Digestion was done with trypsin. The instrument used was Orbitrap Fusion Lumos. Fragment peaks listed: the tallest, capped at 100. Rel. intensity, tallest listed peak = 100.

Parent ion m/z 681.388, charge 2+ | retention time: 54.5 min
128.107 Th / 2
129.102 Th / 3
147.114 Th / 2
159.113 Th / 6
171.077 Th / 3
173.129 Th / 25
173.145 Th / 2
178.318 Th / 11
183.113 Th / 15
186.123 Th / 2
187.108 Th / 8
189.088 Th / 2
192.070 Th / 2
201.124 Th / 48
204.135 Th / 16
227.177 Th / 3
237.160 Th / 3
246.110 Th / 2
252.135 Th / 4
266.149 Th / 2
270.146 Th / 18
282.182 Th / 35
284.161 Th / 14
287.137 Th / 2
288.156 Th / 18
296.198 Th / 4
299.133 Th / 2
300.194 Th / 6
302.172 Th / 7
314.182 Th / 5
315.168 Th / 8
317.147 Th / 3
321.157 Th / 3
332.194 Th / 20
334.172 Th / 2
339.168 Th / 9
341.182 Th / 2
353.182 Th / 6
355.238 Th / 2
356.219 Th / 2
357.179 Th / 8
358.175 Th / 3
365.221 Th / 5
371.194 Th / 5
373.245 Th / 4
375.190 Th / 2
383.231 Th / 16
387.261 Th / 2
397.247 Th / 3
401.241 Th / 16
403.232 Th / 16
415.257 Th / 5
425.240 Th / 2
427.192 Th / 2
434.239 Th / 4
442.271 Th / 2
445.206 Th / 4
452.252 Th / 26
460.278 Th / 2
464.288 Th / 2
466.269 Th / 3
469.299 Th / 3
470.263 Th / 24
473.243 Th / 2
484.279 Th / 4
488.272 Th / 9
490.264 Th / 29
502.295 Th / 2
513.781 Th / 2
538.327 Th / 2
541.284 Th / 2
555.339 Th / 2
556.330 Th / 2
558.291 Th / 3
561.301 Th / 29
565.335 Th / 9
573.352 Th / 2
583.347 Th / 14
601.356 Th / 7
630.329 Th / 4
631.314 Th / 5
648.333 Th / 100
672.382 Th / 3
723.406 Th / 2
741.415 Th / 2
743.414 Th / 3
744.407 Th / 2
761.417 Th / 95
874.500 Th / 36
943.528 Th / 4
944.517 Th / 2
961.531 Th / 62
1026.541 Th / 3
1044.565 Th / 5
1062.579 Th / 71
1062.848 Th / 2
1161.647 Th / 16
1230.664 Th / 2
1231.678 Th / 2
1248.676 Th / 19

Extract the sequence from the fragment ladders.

The 2+ precursor ion, m/z 681.388, has neutral mass 1360.761 Da.

Starting from water plus a proton (19.018), the y series reads from the C-terminus:
y1 147.114: +128.096 = K
y2 204.135: +57.021 = G
y3 332.194: +128.059 = Q
y4 403.232: +71.038 = A
y5 490.264: +87.032 = S
y6 561.301: +71.037 = A
y7 648.333: +87.032 = S
y8 761.417: +113.084 = L/I
y9 874.500: +113.083 = L/I
y10 961.531: +87.031 = S
y11 1062.579: +101.048 = T
y12 1161.647: +99.068 = V
y13 1248.676: +87.029 = S
Step from the last y ion to MH+: 113.09 = L/I

We read the b series from the N-terminus, starting from a proton (1.007):
b2 201.124: +200.117 = a gap that may be L/I + S, or T + V (this step gives no order)
b3 300.194: +99.070 = V
b4 401.241: +101.047 = T
b5 488.272: +87.031 = S
b6 601.356: +113.084 = L/I

Spectrum assigned to ISVTSLISASAQGK (calc. 1360.756 Da). Caveat: nothing in these steps tells L from I.

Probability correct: 99%
Peaks accounted for: 129.102 is y(1)-18; 147.114 is y(1); 171.077 is internal-TS-18; 173.129 is a(2); 183.113 is b(2)-18; 186.123 is y(2)-18; 187.108 is y(2)-17; 189.088 is internal-TS; 201.124 is b(2); 204.135 is y(2); 227.177 is internal-LI; 246.110 is internal-SAS; 270.146 is internal-SVT-18; 282.182 is b(3)-18; 284.161 is internal-TSL-18; 287.137 is internal-SAQ; 288.156 is internal-SVT; 300.194 is b(3); 302.172 is internal-TSL; 314.182 is y(3)-18; 315.168 is y(3)-17; 317.147 is internal-SASA; 332.194 is y(3); 358.175 is internal-ASAQ; 373.245 is a(4); 375.190 is internal-SVTS; 383.231 is b(4)-18; 401.241 is b(4); 403.232 is y(4); 415.257 is internal-TSLI; 460.278 is a(5); 470.263 is b(5)-18; 488.272 is b(5); 490.264 is y(5); 561.301 is y(6); 583.347 is b(6)-18; 601.356 is b(6); 630.329 is y(7)-18; 631.314 is y(7)-17; 648.333 is y(7); 672.382 is precursor-18^2; 743.414 is y(8)-18; 761.417 is y(8); 874.500 is y(9); 943.528 is y(10)-18; 944.517 is y(10)-17; 961.531 is y(10); 1044.565 is y(11)-18; 1062.579 is y(11); 1161.647 is y(12); 1230.664 is y(13)-18; 1248.676 is y(13)